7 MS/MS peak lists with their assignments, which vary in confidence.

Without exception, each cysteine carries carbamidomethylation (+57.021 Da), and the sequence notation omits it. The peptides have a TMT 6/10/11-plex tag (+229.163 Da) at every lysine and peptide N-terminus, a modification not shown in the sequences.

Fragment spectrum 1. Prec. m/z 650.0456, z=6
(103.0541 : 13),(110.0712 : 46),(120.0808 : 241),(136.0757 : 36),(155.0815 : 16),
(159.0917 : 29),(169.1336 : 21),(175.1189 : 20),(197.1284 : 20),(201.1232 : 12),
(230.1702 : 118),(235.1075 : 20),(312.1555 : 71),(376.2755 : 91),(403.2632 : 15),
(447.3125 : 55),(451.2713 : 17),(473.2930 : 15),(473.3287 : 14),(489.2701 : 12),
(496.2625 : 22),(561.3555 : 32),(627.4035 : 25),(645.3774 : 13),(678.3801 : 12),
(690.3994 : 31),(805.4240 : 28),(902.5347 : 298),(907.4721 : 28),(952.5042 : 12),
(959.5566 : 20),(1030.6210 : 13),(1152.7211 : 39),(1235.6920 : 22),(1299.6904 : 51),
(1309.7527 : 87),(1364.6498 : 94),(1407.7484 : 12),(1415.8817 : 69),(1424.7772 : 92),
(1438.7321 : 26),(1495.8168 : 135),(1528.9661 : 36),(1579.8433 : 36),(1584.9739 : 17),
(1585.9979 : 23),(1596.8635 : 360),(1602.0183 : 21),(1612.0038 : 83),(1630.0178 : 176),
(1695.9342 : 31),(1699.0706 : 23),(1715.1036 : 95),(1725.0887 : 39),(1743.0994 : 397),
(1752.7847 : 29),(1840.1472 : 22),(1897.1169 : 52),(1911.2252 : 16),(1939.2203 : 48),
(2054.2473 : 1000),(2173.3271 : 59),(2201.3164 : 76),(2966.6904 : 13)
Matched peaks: y1+ +K = 376.28 | y2+ +A = 447.31 | y3+ +N = 561.36 | y4+ +E = 690.40 | y5+ +D = 805.42 | y7+ +KF = 1309.75 | y8+ +D = 1424.78 | y9+ +A = 1495.82 | y10+ +T = 1596.86 | y11+ +V = 1695.93 | y8-NH3+ = 1407.75 | y10-NH3+ = 1579.84 | b9-NH3+ = 1612.00 | b10-NH3+ = 1725.09 | int PVD = 312.16 | int TADK = 645.38 | Imm-F = 120.08 | intact tag = 230.17
Peptide call: AEKNGVKITLPVDFVTADKFDENAK, probability 0.99

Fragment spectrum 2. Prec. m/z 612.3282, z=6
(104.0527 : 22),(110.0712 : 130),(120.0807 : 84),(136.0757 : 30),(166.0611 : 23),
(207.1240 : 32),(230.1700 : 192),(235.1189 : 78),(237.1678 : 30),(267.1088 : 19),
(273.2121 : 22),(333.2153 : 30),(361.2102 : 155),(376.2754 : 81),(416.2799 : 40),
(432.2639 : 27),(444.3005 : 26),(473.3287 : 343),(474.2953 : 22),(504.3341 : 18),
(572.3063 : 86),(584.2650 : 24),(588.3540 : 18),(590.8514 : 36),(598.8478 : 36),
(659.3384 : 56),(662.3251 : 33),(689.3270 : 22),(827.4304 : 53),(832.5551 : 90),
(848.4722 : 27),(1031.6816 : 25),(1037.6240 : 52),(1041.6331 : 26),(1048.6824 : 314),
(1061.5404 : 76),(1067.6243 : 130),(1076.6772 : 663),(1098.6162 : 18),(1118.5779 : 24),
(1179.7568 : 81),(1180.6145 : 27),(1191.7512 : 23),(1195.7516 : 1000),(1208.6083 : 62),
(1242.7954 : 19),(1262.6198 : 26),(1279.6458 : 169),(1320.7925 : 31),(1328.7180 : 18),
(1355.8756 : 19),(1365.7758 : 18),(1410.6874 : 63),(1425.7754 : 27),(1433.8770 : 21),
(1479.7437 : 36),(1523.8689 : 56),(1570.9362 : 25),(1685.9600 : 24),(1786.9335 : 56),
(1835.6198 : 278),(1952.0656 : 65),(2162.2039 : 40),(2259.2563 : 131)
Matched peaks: y1+ +K = 376.28 | y2+ +P = 473.33 | y2++ = 237.17 | y3+ +D = 588.35 | y6+ +KVF = 1191.75 | y7+ +E = 1320.79 | y8+ +L = 1433.88 | y9+ +H = 1570.94 | y10+ +D = 1685.96 | y12+ +HE = 1952.07 | y14+ +PI = 2162.20 | y15+ +P = 2259.26 | b1+ +M = 361.21 | b3+ +PN = 572.31 | b4+ +S = 659.34 | b6+ +PA = 827.43 | b8+ +PH = 1061.54 | b9+ +F = 1208.61 | b10+ +A = 1279.65 | b11+ +M = 1410.69 | b10-NH3+ = 1262.62 | a1+ = 333.22 | a9+ = 1180.61 | int PHFAM = 584.27 | int PPIHED = 689.33 | Imm-M = 104.05 | Imm-H = 110.07 | Imm-F = 120.08 | intact tag = 230.17
Peptide call: MPNSPAPHFAMPPIHEDHLEKVFDPK, probability 0.99

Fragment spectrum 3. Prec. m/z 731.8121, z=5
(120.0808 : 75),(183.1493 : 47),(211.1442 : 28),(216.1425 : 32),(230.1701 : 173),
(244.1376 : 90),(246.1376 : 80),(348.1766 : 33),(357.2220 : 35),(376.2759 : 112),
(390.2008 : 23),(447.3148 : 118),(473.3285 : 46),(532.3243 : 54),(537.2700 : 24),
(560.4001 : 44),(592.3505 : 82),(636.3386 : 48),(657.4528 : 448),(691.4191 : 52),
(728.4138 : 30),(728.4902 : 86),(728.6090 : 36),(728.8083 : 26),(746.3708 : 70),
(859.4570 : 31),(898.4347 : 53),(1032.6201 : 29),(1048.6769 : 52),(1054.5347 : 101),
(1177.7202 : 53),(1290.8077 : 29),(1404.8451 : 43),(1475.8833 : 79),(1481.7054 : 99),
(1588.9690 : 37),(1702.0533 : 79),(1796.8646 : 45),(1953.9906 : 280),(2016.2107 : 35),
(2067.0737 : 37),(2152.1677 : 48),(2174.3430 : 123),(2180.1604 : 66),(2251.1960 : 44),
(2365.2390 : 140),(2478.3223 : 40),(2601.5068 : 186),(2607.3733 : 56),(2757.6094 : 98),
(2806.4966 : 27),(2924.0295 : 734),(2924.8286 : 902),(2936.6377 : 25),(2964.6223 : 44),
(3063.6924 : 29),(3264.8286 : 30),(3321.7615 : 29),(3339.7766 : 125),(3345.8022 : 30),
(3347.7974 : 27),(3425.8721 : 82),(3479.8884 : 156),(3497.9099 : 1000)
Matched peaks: y1+ +K = 376.28 | y3+ +SE = 592.35 | y4+ +V = 691.42 | y5+ +K = 1048.68 | y6+ +E = 1177.72 | y7+ +I = 1290.81 | y8+ +N = 1404.85 | y9+ +A = 1475.88 | y10+ +L = 1588.97 | y11+ +L = 1702.05 | y13+ +KD = 2174.34 | y17+ = 2601.51 | y18+ +R = 2757.61 | b1+ +C = 390.20 | b2+ +F = 537.27 | b3+ +V = 636.34 | b5+ +FD = 898.43 | b6+ +R = 1054.53 | b10+ = 1481.71 | b12+ +KD = 1953.99 | b13+ +L = 2067.07 | b14+ +L = 2180.16 | b15+ +A = 2251.20 | b16+ +N = 2365.24 | b17+ +I = 2478.32 | b18+ +E = 2607.37 | b19+ +K = 2964.62 | b20+ +V = 3063.69 | a14+ = 2152.17 | a19+ = 2936.64 | parent-NH3^5 = 728.41 | Imm-F = 120.08 | intact tag = 230.17 | parent-NH3^5 isotope = 728.61 | parent-NH3^5 2nd isotope = 728.81
Peptide call: CFVFDRPTNDKDLLANIEKVSEK, probability 0.99

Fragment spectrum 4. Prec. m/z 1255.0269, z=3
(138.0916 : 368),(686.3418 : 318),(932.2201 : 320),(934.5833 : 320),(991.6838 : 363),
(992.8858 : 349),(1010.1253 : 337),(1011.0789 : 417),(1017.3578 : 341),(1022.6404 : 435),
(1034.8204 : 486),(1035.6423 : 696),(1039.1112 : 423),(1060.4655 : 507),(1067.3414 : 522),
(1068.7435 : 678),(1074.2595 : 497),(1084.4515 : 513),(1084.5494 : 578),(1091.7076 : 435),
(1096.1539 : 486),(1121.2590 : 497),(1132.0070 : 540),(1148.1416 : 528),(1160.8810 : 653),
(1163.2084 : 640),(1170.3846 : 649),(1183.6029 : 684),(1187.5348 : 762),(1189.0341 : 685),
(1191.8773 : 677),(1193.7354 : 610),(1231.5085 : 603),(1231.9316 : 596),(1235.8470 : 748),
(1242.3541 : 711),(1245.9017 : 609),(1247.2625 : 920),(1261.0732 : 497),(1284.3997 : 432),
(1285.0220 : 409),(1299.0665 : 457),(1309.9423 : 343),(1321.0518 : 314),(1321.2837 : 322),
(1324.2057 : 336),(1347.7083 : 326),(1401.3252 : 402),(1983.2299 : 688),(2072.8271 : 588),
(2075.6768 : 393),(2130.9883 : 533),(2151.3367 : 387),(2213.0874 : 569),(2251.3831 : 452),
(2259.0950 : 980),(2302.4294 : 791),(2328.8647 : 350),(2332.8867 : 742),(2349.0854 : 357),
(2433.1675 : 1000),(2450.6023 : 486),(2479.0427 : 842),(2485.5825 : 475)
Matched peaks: nothing assigned
Peptide call: unassigned

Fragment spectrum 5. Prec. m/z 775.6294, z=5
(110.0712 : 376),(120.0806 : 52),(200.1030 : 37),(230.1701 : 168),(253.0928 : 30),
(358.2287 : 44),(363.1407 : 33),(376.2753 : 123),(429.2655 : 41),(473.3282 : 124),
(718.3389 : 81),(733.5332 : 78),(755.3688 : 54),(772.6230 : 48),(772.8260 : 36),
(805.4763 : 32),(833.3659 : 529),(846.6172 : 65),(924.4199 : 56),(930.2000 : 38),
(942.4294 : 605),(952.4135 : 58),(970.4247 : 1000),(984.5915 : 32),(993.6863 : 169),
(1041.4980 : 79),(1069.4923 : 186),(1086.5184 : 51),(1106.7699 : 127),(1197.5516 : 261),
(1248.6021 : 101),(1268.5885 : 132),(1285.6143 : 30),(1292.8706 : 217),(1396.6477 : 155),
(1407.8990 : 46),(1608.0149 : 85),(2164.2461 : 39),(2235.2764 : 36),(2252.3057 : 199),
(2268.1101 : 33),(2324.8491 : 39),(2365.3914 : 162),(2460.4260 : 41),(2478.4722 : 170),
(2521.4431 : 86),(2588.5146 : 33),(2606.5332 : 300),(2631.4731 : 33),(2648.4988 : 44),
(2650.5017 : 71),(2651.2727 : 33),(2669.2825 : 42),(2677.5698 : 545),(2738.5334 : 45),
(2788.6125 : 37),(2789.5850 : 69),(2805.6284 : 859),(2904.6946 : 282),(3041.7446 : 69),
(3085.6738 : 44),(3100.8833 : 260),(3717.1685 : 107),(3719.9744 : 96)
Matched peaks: y1+ +K = 376.28 | y2+ +K = 733.53 | y3+ +L = 846.62 | y4+ +F = 993.69 | y5+ +L = 1106.77 | y7+ +SV = 1292.87 | y8+ +D = 1407.90 | y10+ +SL = 1608.01 | y15+ = 2252.31 | y16+ +L = 2365.39 | y17+ +I = 2478.47 | y18+ +Q = 2606.53 | y19+ +A = 2677.57 | y20+ +Q = 2805.63 | y21+ +V = 2904.69 | y22+ +H = 3041.74 | b1+ +Q = 358.23 | b2+ +A = 429.27 | b4+ +CE = 718.34 | b5+ +D = 833.37 | b6+ +H = 970.42 | b7+ +V = 1069.49 | b8+ +Q = 1197.55 | b9+ +A = 1268.59 | b10+ +Q = 1396.65 | b11++ +I = 755.37 | b21+ = 2669.28 | y15-NH3+ = 2235.28 | y18-H2O+ = 2588.51 | y20-NH3+ = 2788.61 | b6-H2O+ = 952.41 | b21-H2O+ = 2651.27 | a6+ = 942.43 | a7+ = 1041.50 | int QA = 200.10 | int DH = 253.09 | Imm-H = 110.07 | Imm-F = 120.08 | intact tag = 230.17
Peptide call: QACEDHVQAQILPFREDSLDSVLFLKK, probability 0.99

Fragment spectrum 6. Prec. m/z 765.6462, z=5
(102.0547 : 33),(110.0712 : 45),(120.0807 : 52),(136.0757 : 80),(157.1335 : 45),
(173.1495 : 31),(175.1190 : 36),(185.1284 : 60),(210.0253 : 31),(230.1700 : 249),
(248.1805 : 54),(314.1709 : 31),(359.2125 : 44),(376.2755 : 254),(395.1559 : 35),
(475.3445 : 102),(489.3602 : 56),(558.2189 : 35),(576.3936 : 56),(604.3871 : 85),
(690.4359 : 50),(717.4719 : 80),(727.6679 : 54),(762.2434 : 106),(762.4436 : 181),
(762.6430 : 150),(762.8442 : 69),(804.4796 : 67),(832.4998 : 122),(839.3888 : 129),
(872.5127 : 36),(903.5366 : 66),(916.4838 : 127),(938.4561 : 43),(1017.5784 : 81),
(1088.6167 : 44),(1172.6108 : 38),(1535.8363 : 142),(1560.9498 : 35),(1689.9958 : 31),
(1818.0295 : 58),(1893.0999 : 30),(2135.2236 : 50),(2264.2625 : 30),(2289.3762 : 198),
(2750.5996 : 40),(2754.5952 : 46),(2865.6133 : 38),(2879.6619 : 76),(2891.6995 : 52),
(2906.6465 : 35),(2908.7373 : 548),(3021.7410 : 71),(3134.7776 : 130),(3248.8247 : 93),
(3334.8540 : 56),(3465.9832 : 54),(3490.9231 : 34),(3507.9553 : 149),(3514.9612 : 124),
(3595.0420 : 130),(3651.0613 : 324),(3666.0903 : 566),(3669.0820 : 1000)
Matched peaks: y1+ +K = 376.28 | y2+ +I = 489.36 | y3+ +S = 576.39 | y4+ +N = 690.44 | y5+ +N = 804.48 | y10+ = 1560.95 | y11+ +E = 1690.00 | y14+ +KLE = 2289.38 | y17+ +FKD = 2908.74 | y22+ = 3465.98 | b1+ +E = 359.21 | b6+ = 916.48 | b9+ +FKD = 1535.84 | b10+ +K = 1893.10 | b12+ +LE = 2135.22 | b13+ +E = 2264.26 | b19+ = 3134.78 | b20+ +N = 3248.82 | y17-NH3+ = 2891.70 | parent-NH3^5 = 762.24 | Imm-E = 102.05 | Imm-F = 120.08 | intact tag = 230.17 | parent-NH3^5 isotope = 762.44 | parent-NH3^5 2nd isotope = 762.64 | parent-NH3^5 3rd isotope = 762.84
Peptide call: ELETVDFKDKLEETKGQINNSIK, probability 0.99

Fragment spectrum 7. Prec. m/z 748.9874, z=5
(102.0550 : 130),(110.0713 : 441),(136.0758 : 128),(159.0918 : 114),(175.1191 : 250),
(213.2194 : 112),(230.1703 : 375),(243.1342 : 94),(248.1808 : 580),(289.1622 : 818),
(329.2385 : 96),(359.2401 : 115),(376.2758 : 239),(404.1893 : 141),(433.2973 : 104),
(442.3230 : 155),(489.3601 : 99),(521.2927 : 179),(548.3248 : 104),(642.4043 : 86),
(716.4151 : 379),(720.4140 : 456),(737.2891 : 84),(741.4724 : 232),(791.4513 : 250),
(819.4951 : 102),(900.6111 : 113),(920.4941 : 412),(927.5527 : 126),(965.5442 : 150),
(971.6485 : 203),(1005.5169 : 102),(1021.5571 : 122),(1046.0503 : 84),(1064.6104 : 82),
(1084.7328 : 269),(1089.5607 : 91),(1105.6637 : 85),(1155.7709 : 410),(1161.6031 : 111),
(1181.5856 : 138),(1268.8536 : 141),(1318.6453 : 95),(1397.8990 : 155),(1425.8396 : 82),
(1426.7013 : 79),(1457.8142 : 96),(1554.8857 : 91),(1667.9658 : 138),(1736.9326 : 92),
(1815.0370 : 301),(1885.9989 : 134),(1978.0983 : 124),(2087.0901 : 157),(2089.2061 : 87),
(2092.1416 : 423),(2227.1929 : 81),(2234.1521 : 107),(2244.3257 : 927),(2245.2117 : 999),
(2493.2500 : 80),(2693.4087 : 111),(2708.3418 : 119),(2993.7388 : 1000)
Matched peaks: nothing assigned
Peptide call: unassigned

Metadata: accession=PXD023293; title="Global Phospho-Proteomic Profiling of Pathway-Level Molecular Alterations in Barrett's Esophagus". Sample source (organism): Homo sapiens. The protein sample was treated with trypsin for digestion. The instrument used was Q Exactive HF-X. Note that fragments of known charge are reported as if singly charged.